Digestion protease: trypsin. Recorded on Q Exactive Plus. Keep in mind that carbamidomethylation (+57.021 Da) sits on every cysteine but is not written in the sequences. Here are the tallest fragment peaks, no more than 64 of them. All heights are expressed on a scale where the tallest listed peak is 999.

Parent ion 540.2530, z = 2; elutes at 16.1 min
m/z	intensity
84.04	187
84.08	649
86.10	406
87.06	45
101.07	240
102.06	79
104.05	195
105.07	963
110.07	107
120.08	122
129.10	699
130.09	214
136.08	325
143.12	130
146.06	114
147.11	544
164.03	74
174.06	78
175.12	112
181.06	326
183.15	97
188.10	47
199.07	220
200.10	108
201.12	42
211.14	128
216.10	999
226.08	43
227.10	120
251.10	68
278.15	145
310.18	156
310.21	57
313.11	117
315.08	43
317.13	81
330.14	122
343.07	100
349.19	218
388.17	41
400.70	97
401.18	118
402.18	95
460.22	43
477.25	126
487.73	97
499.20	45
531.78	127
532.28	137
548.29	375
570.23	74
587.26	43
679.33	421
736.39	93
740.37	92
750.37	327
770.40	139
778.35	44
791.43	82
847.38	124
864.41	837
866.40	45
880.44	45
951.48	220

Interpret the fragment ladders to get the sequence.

Precursor neutral mass is 1078.491 Da (m/z 540.2530, charge state 2+).

y-ion series, C-terminus onward, starting at 19.018 (water plus a proton):
y1 147.11: +128.09 = K
y2 278.15: +131.04 = M
y3 349.19: +71.04 = A
y4 477.25: +128.06 = Q
y5 548.29: +71.04 = A
y6 679.33: +131.04 = M
y7 750.37: +71.04 = A
y8 864.41: +114.04 = N
Subtract the last y ion from the whole peptide (MH+): 215.09 = a gap that fits N + T, or Q + S (order open)

Starting from a proton (1.007), the b series reads from the N-terminus:
b2 216.10: +215.09 = a gap that fits N + T, or Q + S (order open)
b3 330.14: +114.04 = N
b4 401.18: +71.04 = A

Reading, N- to C-terminus: <215.09>NAMAQAMK (unresolved stretches are given as masses).

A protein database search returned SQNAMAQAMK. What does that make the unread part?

215.09 Da is SQ, whose residues add up to 215.091.
Its calculated mass is 1078.490 Da, and the precursor gives 1078.491.

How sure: near certain, 99%
Matched peaks: 84.04 immonium Q-NH3, 84.08 immonium K-NH3, 87.06 immonium N, 101.07 immonium Q, 104.05 immonium M, 129.10 y(1)-H2O, 130.09 y(1)-NH3, 147.11 y(1), 188.10 a(2), 199.07 b(2)-NH3, 200.10 internal AQ, 216.10 b(2), 278.15 y(2), 313.11 b(3)-NH3, 317.13 internal NAM, 330.14 b(3), 349.19 y(3), 388.17 internal NAMA, 401.18 b(4), 402.18 internal AMAQ, 460.22 y(4)-NH3, 477.25 y(4), 548.29 y(5), 679.33 y(6), 750.37 y(7), 847.38 y(8)-NH3, 864.41 y(8)